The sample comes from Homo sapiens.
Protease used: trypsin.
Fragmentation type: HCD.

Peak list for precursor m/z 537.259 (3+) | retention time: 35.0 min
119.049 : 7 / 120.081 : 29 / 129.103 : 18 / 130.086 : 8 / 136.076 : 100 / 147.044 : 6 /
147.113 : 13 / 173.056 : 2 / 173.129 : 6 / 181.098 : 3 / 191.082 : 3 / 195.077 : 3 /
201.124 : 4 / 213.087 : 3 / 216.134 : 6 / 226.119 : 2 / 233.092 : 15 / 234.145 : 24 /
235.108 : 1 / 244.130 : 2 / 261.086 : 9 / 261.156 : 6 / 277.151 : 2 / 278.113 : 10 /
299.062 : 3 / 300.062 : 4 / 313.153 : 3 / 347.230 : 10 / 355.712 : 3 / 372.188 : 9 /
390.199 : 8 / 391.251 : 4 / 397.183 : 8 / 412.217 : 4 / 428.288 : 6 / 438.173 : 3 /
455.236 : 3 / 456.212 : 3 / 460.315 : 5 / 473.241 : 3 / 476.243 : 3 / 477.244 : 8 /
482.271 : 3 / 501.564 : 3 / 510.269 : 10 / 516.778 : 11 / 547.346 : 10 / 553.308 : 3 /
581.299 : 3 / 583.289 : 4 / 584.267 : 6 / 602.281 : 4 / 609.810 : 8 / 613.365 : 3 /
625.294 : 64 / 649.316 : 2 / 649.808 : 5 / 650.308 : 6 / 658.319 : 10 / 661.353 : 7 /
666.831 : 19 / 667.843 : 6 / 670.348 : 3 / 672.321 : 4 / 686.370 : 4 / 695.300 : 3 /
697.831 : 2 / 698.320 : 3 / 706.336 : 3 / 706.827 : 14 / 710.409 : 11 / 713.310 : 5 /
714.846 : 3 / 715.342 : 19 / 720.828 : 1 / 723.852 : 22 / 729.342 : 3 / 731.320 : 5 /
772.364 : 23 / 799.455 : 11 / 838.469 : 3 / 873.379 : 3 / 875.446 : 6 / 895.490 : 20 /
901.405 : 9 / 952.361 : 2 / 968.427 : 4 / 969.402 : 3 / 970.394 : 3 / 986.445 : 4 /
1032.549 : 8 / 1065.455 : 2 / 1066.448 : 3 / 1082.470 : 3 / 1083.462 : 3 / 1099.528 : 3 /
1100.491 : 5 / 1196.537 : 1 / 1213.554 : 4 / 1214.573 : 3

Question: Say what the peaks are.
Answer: y1 at 147.113; y2 at 234.145; y3 at 347.230; y4 at 460.315; y5 at 547.346; y6 at 710.409; y6++ at 355.712; y7 at 838.469; y8 at 895.490; y9 at 1032.549; y9++ at 516.778; y10++ at 581.299; y11++ at 609.810; y12++ at 666.831; y13++ at 723.852; b2 at 278.113; y1-H2O at 129.103; y1-NH3 at 130.086; y2-H2O at 216.134; y12-NH3++ at 658.319; y13-H2O++ at 714.846; y13-NH3++ at 715.342; b2-NH3 at 261.086; internal SL-CO at 173.129; internal SL at 201.124; internal NGEH at 438.173; immonium Y at 136.076

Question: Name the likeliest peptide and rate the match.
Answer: YNNGEHGQYSLLSK 99%

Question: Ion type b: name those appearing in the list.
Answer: b2.

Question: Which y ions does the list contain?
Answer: y1, y2, y3, y4, y5, y6, y7, y8, y9, y10, y11, y12 and y13.

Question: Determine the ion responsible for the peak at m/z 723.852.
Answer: The peak at m/z 723.852 comes from y13++, that is, the last 13 residues (NNGEHGQYSLLSK), charge 2+.